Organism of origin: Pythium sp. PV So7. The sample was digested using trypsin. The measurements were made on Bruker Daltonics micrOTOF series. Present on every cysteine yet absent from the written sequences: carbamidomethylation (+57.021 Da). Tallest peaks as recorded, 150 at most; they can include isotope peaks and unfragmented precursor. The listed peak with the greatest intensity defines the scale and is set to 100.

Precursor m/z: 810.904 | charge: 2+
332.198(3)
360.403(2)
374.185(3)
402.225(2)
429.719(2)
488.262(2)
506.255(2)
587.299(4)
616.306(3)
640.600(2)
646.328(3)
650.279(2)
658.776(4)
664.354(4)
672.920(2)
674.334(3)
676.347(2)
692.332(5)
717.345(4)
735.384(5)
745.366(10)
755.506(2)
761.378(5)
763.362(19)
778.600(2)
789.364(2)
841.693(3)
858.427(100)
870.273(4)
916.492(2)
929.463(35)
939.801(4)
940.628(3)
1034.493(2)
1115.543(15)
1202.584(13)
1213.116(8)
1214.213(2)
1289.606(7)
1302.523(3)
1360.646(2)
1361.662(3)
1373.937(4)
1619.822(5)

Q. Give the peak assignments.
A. 332.20 [b3], 429.72 [y7²⁺], 506.26 [b5], 674.33 [b6-H2O], 692.33 [b6], 735.38 [a7], 745.37 [b7-H2O], 761.38 [y6], 763.36 [b7], 858.43 [y7], 929.46 [y8], 1115.54 [y9], 1202.58 [y10], 1289.61 [y11], 1360.65 [y12]

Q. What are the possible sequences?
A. LFASSWAPPAWMTR
Confidence: very high, 99%